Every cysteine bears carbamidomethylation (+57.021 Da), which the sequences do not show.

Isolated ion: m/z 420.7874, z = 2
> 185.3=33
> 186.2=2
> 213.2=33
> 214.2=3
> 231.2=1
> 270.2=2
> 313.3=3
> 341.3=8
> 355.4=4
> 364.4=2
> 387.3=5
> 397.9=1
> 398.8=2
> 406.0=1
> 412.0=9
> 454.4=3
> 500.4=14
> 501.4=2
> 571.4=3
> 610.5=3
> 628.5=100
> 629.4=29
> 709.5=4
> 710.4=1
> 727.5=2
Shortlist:
1. LVGALRVL (secure, 99%)
Modifications: none | Theoretical neutral mass: 839.5593 Da | Cleavages seen: 7 of 7 | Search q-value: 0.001 | Protein's organism: Homo sapiens | Stretches of unproven order: none
Fragment annotation: 185.3 is a2, 213.2 is b2, 231.2 is y2, 270.2 is b3, 313.3 is a4, 341.3 is b4, 364.4 is y7²⁺, 387.3 is y3, 412.0 is precursor-H2O²⁺, 454.4 is b5, 500.4 is y4, 501.4 is y4 13C, 571.4 is y5, 610.5 is b6, 628.5 is y6, 629.4 is y6 13C, 709.5 is b7, 727.5 is y7

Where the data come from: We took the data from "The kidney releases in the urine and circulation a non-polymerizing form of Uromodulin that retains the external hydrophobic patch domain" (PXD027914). The sample was taken from Homo sapiens. Peptides were produced with chymotrypsin as the protease. Fragmentation method: CID. Fragment tolerance: 0.5 m/z.